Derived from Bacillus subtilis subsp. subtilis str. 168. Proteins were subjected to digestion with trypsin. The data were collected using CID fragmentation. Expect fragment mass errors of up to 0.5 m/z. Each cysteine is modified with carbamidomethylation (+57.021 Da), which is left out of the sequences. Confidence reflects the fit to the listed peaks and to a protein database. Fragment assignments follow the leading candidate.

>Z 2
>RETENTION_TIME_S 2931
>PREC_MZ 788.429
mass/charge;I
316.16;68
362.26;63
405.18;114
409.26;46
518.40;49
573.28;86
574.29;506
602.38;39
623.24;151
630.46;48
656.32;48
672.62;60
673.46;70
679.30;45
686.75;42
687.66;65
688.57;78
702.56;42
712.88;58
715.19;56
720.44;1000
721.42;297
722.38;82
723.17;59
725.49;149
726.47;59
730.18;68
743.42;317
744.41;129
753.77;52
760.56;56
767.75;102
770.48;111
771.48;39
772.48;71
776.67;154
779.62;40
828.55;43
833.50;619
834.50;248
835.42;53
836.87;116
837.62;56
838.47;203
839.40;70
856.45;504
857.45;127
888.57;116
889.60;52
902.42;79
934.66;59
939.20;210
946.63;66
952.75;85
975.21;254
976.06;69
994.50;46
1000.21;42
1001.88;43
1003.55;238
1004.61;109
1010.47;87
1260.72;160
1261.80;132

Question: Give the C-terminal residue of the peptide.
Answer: Valine, i.e. V.

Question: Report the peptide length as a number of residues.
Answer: 16 residues long.

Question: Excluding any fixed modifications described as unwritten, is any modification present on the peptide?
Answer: No, there is none to report.

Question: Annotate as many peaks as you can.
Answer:
316.16	y3
573.28	b6
574.29	b12 2+
602.38	a7
623.24	y6
688.57	y14 2+
720.44	y7
721.42	y7 iso1
743.42	b8
744.41	b8 iso1
779.62	precursor-H2O 2+
828.55	a9
833.50	y8
834.50	y8 iso1
838.47	b9-H2O
839.40	b9-H2O iso1
856.45	b9
857.45	b9 iso1
946.63	y9
1003.55	y10
1004.61	y10 iso1
1010.47	b11
1260.72	b13
1261.80	b13 iso1

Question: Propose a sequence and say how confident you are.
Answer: AESGDLGILPGHIPTV
Confidence: 90%

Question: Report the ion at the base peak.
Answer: The peak at m/z 720.44 is y7: the last 7 residues (PGHIPTV), charge 1+.

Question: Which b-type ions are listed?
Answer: b6, b8, b9, b11, b12 and b13.